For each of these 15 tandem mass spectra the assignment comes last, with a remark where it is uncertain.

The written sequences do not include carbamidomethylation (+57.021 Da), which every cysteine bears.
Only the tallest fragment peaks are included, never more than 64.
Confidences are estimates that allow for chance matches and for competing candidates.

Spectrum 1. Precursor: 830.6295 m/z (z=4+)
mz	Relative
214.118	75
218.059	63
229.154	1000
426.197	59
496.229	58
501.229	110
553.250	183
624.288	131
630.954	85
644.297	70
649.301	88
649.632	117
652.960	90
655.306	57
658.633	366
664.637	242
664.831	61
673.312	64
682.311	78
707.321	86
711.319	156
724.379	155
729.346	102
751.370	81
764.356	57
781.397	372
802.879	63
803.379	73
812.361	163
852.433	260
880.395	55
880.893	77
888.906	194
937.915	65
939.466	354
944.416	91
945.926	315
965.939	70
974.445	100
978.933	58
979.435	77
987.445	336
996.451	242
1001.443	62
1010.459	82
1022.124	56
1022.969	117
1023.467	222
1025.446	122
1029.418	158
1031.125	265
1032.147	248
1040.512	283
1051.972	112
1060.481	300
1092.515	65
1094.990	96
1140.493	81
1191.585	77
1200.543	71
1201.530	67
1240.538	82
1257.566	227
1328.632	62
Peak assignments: y2 +PL at 229.154, y6 at 724.379, y7 +G at 781.397, y8 +A at 852.433, y9 +S at 939.466, y10 +T at 1040.512, y11 +C at 1200.543, y12 +G at 1257.566, b2 +(carb)-GL at 214.118, b5 +TEG at 501.229, b7 +LH at 751.370, b10 +GFH at 1092.515, b11 +V at 1191.585, b12^2+ +H at 664.831, b13^2+ +E at 729.346, b14^2+ +F at 802.879, b16^2+ +GD at 888.906, b17^2+ +N at 945.926, b17^3+ at 630.954, b18^2+ +T at 996.451, b18^3+ at 664.637, b20^2+ +AG at 1060.481, b20^3+ at 707.321, b21^2+ +C at 1140.493, b29^3+ at 1031.125, y12-NH3 at 1240.538, b4-H2O at 426.197, b18-H2O^2+ at 987.445, b19-H2O^2+ at 1022.969, b20-NH3^2+ at 1051.972, GC internal at 218.059, PHFN internal at 496.229, b14^2+ 13C at 803.379, b19-H2O^2+ 13C at 1023.467
Matches:
  (carb)-GLTEGLHGFHVHEFGDNTAGCTSAGPHFNPL: firm
Molecular formula: C145H207N43O46S

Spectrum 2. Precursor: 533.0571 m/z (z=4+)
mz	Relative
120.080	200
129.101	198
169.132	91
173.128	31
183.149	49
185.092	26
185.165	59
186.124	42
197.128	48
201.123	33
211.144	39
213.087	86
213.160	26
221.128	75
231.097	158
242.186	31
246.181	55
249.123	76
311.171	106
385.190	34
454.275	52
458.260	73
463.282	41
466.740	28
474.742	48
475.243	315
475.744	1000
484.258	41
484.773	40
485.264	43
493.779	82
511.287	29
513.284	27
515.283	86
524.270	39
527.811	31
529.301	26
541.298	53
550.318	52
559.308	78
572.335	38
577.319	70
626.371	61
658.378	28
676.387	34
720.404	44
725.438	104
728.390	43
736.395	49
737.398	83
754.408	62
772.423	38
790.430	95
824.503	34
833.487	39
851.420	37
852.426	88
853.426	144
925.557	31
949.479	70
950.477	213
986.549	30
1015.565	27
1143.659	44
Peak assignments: y2 +VK at 246.181, y5 +TTE at 577.319, y6 +V at 676.387, y7 +N at 790.430, y9 +PV at 986.549, y9^2+ at 493.779, y10^2+ +A at 529.301, y19^2+ at 1015.565, b2 +VL at 213.160, b6 at 626.371, b7 +V at 725.438, b8 +V at 824.503, b9 +T at 925.557, b9^2+ at 463.282, b11 +FA at 1143.659, b11^2+ at 572.335, y1-H2O at 129.101, y4-H2O at 458.260, y5-H2O at 559.308, y6-H2O at 658.378, y7-H2O at 772.423, y9-H2O^2+ at 484.773, y9-NH3^2+ at 485.264, b4-NH3^2+ at 211.144, b9-H2O^2+ at 454.275, b10-H2O^2+ at 527.811, a2 at 185.165, PVN internal at 311.171, PGMV internal at 385.190, PGMVV internal at 484.258, PVNVT internal at 511.287, immonium F at 120.080
Matches:
  VLKPGMVVTFAPVNVTTEVK: firm
Molecular formula: C98H165N23O27S

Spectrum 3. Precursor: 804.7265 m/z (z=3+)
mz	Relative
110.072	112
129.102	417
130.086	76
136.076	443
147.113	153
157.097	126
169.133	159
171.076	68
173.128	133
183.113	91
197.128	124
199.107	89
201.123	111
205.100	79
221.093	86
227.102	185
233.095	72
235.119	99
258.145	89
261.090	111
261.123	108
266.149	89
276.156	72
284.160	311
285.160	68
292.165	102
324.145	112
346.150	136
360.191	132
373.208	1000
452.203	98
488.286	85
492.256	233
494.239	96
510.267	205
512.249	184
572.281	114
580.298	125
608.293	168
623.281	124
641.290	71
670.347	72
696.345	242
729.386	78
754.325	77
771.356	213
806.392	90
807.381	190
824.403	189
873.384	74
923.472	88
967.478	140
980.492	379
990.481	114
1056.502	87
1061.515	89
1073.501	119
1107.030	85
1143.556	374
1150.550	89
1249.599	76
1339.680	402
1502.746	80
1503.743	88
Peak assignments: y1 +K at 147.113, y2 +E at 276.156, y3 +P at 373.208, y4 +H at 510.267, y5 +W at 696.345, y6 +Q at 824.403, y7 +V at 923.472, y8 +G at 980.492, y9 +Y at 1143.556, y9^2+ at 572.281, y11 +PV at 1339.680, y11^2+ at 670.347, y12 +Y at 1502.746, y16^2+ at 990.481, b2 +IS at 201.123, b9 at 1073.501, y1-H2O at 129.102, y1-NH3 at 130.086, y2-H2O at 258.145, y4-H2O at 492.256, y6-H2O at 806.392, y6-NH3 at 807.381, b2-H2O at 183.113, b3-H2O at 284.160, a2 at 173.128, GV internal at 157.097, PV-CO internal at 169.133, PV internal at 197.128, PE-CO internal at 199.107, TM-CO internal at 205.100, GY internal at 221.093, PE internal at 227.102, TM internal at 233.095, HP internal at 235.119, ME internal at 261.090, YP internal at 261.123, YK internal at 292.165, WH internal at 324.145, YPV internal at 360.191, QWH internal at 452.203, KYPV internal at 488.286, GYKY internal at 512.249, immonium H at 110.072, immonium Y at 136.076, y12 13C at 1503.743
Matches:
  ISTMEGYKYPVYGVQWHPEK: firm
Molecular formula: C113H162N26O31S

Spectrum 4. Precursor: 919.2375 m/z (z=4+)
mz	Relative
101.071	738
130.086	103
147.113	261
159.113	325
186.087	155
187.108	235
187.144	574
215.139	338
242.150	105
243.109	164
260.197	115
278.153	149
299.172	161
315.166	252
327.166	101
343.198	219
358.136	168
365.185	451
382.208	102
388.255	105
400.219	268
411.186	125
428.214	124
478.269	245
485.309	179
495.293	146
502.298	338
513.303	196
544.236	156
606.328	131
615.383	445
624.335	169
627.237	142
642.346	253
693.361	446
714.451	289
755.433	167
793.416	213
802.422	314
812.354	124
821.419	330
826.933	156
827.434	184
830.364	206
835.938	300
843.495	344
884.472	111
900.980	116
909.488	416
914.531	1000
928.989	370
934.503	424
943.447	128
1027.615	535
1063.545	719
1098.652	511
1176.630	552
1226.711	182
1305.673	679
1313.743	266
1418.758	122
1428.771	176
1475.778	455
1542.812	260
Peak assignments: y1 +K at 147.113, y2 +M at 278.153, y3 +S at 365.185, y4 +L at 478.269, y5 +Q at 606.328, y6 +S at 693.361, y7 +Q at 821.419, y8 +L at 934.503, y9 +E at 1063.545, y10 +I at 1176.630, y11 +E at 1305.673, y12 +L at 1418.758, y13 +G at 1475.778, y14^2+ +Q at 802.422, y1-NH3 at 130.086, y14-H2O^2+ at 793.416, LQG internal at 299.172, QGLE internal at 428.214, immonium Q at 101.071
Matches:
  SELVQ(deam)SSRSEVTELRRVLQGLEIELQSQLSMK: tentative
  SELVQSSRSEVTELRRVLQGLEIELQSQLSMK via the M+1 peak: speculative
  SELVQSSRSEVTELRRVLQ(deam)GLEIELQSQLSMK: speculative

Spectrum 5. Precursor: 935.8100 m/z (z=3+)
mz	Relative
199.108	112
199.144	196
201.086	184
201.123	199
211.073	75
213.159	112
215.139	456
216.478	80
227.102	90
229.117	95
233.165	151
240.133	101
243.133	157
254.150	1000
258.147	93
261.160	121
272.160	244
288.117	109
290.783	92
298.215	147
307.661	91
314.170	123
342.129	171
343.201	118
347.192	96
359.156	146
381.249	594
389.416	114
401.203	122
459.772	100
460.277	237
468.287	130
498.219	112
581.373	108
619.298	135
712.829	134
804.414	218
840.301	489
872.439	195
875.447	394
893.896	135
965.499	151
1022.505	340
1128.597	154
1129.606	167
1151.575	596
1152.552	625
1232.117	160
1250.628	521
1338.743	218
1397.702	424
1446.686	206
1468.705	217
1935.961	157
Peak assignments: y3 +AEK at 347.192, y4 +L at 460.277, y7 +SQE at 804.414, y8 +A at 875.447, y9 +F at 1022.505, y10 +Q(deam) at 1151.575, y11 +V at 1250.628, y12 +F at 1397.702, y13 +A at 1468.705, b2 +TL at 215.139, y2-H2O at 258.147, ITG-H2O internal at 254.150, ITG internal at 272.160, TGE internal at 288.117, ELA internal at 314.170, DPE internal at 342.129, TGEA internal at 359.156, ITGE internal at 401.203
Matches:
  TLPVDPEGKITGEAFVQ(deam)FASQELAEK: good
Molecular formula: C126H197N29O43

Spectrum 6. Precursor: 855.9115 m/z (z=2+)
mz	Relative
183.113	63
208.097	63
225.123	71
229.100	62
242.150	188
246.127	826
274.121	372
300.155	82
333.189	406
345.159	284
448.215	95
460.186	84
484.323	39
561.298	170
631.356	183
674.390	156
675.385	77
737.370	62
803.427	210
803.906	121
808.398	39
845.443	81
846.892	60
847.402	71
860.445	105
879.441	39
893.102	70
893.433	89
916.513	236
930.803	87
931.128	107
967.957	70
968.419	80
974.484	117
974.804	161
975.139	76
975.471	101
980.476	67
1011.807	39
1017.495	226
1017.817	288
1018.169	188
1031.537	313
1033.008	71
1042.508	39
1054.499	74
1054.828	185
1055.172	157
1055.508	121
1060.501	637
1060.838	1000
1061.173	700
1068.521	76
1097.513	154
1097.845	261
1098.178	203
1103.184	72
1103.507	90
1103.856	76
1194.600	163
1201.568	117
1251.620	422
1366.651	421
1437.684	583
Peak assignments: y3 +GTR at 333.189, y4 +D at 448.215, y5 +L at 561.298, y6 +I at 674.390, y7 +E at 803.427, y8 +L at 916.513, y9 +D at 1031.537, y10 +Y at 1194.600, y11 +G at 1251.620, y12 +D at 1366.651, y13 +A at 1437.684, b2 +CL at 274.121, b3 +A at 345.159, b4 +D at 460.186, a2 at 246.127, precursor-H2O^2+ at 846.892, LAD internal at 300.155
Matches:
  CLADGYDLEILDGTR: firm
Molecular formula: C72H115N19O27S

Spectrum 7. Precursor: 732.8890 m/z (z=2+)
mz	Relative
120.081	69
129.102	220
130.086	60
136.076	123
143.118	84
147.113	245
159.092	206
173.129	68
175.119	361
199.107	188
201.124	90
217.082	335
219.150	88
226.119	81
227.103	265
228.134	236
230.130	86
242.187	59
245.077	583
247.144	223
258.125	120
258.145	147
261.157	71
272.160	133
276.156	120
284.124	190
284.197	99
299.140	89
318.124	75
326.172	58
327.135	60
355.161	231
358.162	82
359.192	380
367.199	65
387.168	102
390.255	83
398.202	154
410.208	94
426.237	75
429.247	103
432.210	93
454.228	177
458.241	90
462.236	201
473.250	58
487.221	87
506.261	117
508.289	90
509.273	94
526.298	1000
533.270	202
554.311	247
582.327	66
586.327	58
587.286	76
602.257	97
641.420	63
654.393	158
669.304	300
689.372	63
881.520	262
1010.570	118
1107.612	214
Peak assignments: y1 +K at 147.113, y2 +N at 261.157, y4 +PA at 429.247, y5 +P at 526.298, y6 +K at 654.393, y9 +GAV at 881.520, y10 +E at 1010.570, y11 +P at 1107.612, y11^2+ at 554.311, b2 +DE at 245.077, b3 +L at 358.162, y1-H2O at 129.102, y1-NH3 at 130.086, y5-NH3 at 509.273, a2 at 217.082, GAV internal at 228.134, PEG internal at 284.124, PEGA internal at 355.161, PEGAV internal at 454.228, PEGAVK internal at 582.327
Matches:
  DELPEGAVKPPANK: firm
Molecular formula: C64H105N17O22

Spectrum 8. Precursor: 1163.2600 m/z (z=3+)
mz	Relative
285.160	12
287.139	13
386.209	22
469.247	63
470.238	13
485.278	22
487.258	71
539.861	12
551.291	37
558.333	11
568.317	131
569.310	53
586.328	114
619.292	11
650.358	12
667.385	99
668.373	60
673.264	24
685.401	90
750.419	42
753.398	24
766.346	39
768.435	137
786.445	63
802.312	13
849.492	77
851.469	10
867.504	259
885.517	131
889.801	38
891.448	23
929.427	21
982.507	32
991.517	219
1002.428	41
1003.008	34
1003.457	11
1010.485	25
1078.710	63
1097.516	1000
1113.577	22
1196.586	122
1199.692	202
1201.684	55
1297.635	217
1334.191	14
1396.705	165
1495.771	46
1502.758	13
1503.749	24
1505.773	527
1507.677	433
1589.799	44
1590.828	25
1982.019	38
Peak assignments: y5 at 619.292, y6 +F at 766.346, y7 +Y at 929.427, y9 +PA at 1097.516, y10 +V at 1196.586, y11 +T at 1297.635, y12 +V at 1396.705, y13 +V at 1495.771, y16^2+ +TNA at 891.448, y18 +TV at 1982.019, y18^2+ at 991.517, y18-H2O^2+ at 982.507, b14-NH3 at 1590.828, NAV internal at 285.160, TNA internal at 287.139, VTNA internal at 386.209
Matches:
  (carb)-TKMKEIAEAYLGKTVTNAVVTVPAYFNDSQR: good
Molecular formula: C154H247N41O49S

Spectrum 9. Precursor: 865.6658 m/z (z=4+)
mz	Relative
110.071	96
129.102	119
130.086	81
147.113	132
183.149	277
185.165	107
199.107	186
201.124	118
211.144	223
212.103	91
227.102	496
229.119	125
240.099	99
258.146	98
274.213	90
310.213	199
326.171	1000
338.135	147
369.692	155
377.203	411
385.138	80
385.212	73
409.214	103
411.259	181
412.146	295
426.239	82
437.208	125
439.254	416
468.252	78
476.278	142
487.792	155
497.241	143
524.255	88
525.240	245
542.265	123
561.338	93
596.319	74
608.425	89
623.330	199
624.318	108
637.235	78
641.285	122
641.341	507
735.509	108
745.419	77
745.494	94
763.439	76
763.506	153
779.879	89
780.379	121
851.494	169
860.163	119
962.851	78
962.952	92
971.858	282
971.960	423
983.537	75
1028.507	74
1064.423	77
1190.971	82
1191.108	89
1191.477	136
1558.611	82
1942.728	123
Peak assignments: y1 +K at 147.113, y3 +TE at 377.203, y4 +V at 476.278, b5 at 542.265, y1-H2O at 129.102, y1-NH3 at 130.086, y2-H2O at 258.146, b2-NH3 at 240.099, b4-NH3 at 412.146, b5-H2O at 524.255, b5-NH3 at 525.240, immonium H at 110.071
Matches:
  QQN(deam)GLVPIVEPEVIPDGDHDLEHCQYVTEK: tentative
  QQ(deam)NGLVPIVEPEVIPDGDHDLEHCQYVTEK: speculative
The doubt is over which residue is modified.

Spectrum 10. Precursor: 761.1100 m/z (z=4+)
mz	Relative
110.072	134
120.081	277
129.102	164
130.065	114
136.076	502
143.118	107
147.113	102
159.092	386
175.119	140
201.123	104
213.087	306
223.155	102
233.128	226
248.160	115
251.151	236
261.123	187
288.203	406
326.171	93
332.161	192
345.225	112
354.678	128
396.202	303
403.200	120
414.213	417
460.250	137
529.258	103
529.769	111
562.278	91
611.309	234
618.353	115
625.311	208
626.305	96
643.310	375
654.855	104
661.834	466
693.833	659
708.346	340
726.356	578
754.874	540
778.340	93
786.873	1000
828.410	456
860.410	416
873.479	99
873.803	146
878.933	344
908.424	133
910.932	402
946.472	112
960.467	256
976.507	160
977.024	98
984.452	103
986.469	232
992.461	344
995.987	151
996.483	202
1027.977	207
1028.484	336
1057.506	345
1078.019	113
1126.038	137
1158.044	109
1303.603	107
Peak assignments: y9 at 976.507, y9^3+ at 326.171, y10^2+ +M(ox) at 562.278, y17^2+ at 1028.484, b2 +HL at 251.151, b3 +Y at 414.213, b5 +PN at 625.311, b6 +T at 726.356, b8 +PY at 986.469, b9 +A at 1057.506, b9^2+ at 529.258, y16-NH3^2+ at 984.452, b3-H2O at 396.202, b6-H2O at 708.346, b6-H2O^2+ at 354.678, b7-H2O^2+ at 403.200, b11-H2O at 1303.603, a2 at 223.155, PYA internal at 332.161, immonium H at 110.072, immonium F at 120.081, immonium Y at 136.076, immonium W at 159.092
Matches:
  HLYPNTPYAYTFWTYM(ox)MNARSKNVG: fair
  HLYPNTPYAYTFWTYMM(ox)NARSKNVG: speculative
The doubt is over which residue is modified.

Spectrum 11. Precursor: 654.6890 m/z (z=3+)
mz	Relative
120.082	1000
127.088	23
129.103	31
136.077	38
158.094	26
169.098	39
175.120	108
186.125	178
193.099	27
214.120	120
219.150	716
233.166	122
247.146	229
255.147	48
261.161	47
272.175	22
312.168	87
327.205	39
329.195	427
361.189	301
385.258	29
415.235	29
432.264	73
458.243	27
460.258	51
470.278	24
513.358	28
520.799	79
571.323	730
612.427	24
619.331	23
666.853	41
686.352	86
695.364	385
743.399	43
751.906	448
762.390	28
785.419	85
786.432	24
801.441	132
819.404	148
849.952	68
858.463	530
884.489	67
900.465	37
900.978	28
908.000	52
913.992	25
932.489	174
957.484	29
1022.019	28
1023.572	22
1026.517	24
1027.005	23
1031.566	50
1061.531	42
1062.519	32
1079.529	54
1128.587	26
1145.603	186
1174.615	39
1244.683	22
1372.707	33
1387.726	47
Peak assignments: y10 at 884.489, y11^2+ +R at 520.799, y13^2+ +YE at 666.853, y14^2+ +G at 695.364, y15^2+ +L at 751.906, y16^2+ +V at 801.441, y17^2+ +N at 858.463, b2 +FV at 247.146, b3 +N at 361.189, b4 +V at 460.258, b18^2+ at 908.000, y11-NH3 at 1023.572, y14-H2O^2+ at 686.352, y15-NH3^2+ at 743.399, y17-NH3^2+ at 849.952, a2 at 219.150, a4 at 432.264, AP internal at 169.098, GK internal at 186.125, VN internal at 214.120, NVL internal at 327.205, immonium F at 120.082, immonium Y at 136.077
Matches:
  FVNVLGYERAPVIGGGGKQ(deam): good
Molecular formula: C89H140N24O26

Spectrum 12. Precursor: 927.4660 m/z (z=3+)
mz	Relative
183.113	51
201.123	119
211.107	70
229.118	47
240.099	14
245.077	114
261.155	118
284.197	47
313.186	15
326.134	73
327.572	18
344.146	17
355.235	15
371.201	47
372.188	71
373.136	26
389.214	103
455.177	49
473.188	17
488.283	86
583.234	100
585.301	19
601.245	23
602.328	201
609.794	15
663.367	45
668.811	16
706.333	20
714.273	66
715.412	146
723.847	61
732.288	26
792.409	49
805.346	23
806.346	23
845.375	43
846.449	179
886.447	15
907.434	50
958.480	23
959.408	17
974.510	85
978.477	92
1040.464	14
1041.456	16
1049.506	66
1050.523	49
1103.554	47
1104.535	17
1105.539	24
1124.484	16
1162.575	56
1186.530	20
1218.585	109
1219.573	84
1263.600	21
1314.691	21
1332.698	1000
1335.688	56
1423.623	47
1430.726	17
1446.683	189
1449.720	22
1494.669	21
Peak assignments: y2 +NK at 261.155, y3 +Q at 389.214, y5 +NV at 602.328, y6 +L at 715.412, y7 +M at 846.449, y8 +Q at 974.510, y9 +E at 1103.554, y10 +D at 1218.585, y10^2+ at 609.794, y12 +EV at 1446.683, y12^2+ at 723.847, b5 at 488.283, y3-H2O at 371.201, y3-NH3 at 372.188, y5-NH3 at 585.301, EVD-H2O internal at 326.134, EVD internal at 344.146, DEQ internal at 373.136, EVDE internal at 473.188
Matches:
  VAAVFRGRMSMKEVDEQMLNVQNK: good
Molecular formula: C117H198N36O36S3

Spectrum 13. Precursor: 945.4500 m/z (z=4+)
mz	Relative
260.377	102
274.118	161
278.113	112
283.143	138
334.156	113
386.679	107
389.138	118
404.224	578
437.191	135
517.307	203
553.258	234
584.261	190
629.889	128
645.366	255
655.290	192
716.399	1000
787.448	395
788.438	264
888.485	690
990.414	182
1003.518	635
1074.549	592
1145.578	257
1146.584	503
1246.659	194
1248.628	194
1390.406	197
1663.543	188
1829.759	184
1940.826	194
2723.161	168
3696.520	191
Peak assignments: y3 +TQR at 404.224, y4 +I at 517.307, y5 +Q at 645.366, y6 +A at 716.399, y7 +A at 787.448, y8 +T at 888.485, y9 +D at 1003.518, y10 +A at 1074.549, y11 +A at 1145.578, SW internal at 274.118
Matches:
  (ac)-GHNQLAYDGKDYIALNEDLSSWTAADTAAQITQR: good
  GHNQLAYDGK(ac)DYIALNEDLSSWTAADTAAQITQR: speculative
The doubt is over which residue is modified.
Molecular formula: C163H248N46O58

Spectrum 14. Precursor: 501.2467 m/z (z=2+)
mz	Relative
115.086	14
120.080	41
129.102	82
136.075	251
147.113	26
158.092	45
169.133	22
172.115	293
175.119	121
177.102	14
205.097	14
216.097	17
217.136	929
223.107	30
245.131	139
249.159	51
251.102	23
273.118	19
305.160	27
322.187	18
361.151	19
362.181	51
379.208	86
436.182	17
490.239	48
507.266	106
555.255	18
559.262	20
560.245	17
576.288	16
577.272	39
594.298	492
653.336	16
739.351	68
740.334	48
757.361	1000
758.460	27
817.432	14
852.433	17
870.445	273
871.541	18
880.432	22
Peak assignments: y1 +R at 175.119, y2 +F at 322.187, y3 +G at 379.208, y4 +Q at 507.266, y5 +S at 594.298, y6 +Y at 757.361, y7 +L at 870.445, b2 +ML at 245.131, y1-NH3 at 158.092, y2-NH3 at 305.160, y3-NH3 at 362.181, y4-NH3 at 490.239, y5-H2O at 576.288, y5-NH3 at 577.272, y6-H2O at 739.351, y6-NH3 at 740.334, y7-H2O at 852.433, a2 at 217.136, GF-CO internal at 177.102, GF internal at 205.097, SQ internal at 216.097, YS-CO internal at 223.107, YS internal at 251.102, SQG internal at 273.118, YSQG internal at 436.182, immonium F at 120.080, immonium Y at 136.075
Matches:
  MLYSQGFR: firm
Molecular formula: C45H68N12O12S

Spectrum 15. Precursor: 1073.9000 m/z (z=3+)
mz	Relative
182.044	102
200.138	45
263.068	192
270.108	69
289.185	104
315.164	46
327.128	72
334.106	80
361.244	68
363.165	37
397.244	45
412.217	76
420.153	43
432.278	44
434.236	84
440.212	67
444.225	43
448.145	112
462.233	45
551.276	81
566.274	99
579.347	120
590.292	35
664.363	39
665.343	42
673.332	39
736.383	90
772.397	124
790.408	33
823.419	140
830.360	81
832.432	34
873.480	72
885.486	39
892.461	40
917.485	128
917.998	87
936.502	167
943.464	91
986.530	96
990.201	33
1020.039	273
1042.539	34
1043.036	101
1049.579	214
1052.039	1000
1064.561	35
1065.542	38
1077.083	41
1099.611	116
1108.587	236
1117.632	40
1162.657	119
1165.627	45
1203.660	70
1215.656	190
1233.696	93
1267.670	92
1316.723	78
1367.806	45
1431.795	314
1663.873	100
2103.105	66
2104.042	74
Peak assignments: y3 +AAK at 289.185, y5 +FD at 551.276, y6 +I at 664.363, y12 at 1267.670, y16 at 1663.873, y16^2+ at 832.432, y18^2+ +GI at 917.485, y21 +PGD at 2103.105, y21^2+ at 1052.039, y22^2+ +I at 1108.587, y24^2+ +TL at 1215.656, b4 at 363.165, b5 +V at 462.233, b6 +Q at 590.292, b8 +TV at 790.408, b11 +TLI at 1117.632, y2-H2O at 200.138, y16-H2O^2+ at 823.419, y18-CH4SO^2+ at 885.486, y21-CH4SO^2+ at 1020.039, y21-H2O^2+ at 1043.036, b5-H2O at 444.225, b7-H2O at 673.332, b8-H2O at 772.397, b10-H2O at 986.530, b11-H2O at 1099.611, a5 at 434.236, PGD internal at 270.108, TGGV internal at 315.164, PGDG internal at 327.128, PGDGI internal at 440.212
Matches:
  FTGGVQTVTLIPGDGIGPEISAAVM(ox)KIFDAAK: good
Molecular formula: C145H235N35O45S

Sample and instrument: The analysed material came from Homo sapiens. Fragmentation technique: HCD.